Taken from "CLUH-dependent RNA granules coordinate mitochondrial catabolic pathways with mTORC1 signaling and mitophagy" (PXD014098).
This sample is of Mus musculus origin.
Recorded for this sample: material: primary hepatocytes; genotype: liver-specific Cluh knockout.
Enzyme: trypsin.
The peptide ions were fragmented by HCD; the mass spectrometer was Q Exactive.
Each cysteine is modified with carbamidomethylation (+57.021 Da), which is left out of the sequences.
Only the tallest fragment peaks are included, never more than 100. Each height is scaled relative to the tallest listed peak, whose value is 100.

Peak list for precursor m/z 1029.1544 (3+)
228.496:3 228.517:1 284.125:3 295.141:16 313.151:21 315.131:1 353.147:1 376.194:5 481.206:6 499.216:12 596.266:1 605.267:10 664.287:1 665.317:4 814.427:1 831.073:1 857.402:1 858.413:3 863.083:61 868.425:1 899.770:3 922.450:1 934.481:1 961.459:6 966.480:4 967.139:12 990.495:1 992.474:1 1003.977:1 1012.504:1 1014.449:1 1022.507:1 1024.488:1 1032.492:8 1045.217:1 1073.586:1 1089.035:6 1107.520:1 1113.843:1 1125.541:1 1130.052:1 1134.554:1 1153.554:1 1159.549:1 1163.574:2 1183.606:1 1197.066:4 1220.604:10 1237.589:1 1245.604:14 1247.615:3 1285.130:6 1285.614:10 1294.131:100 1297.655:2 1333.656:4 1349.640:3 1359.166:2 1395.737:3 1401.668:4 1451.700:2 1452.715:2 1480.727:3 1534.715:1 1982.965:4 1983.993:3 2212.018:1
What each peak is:
284.125 b3
295.141 PSQ-H2O internal
313.151 PSQ internal
353.147 b4-H2O
376.194 y3
481.206 b5-H2O
499.216 b5
596.266 b6
605.267 y5
665.317 y11²⁺
922.450 y15²⁺
967.139 y25³⁺
1003.977 y16²⁺
1032.492 y17²⁺
1089.035 y18²⁺
1153.554 y19²⁺
1197.066 y20²⁺
1245.604 y21²⁺
1285.130 y22-H2O²⁺
1285.614 y22-NH3²⁺
1294.131 y22²⁺
1349.640 y23-NH3²⁺
1401.668 y24²⁺
Possible peptides:
1. ADPSQPPSELGYTWNIPVRWADNDNSR 90%
Bonds covered: 13 of 26 | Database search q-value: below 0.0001 | Protein: Glutamyl aminopeptidase (Enpep, P16406) | Observed mass: 3084.441 Da | Residues whose order the peaks leave open: A1-D2, S4-Q5, T13-I16, P17-D22, N23-D24, N25-R27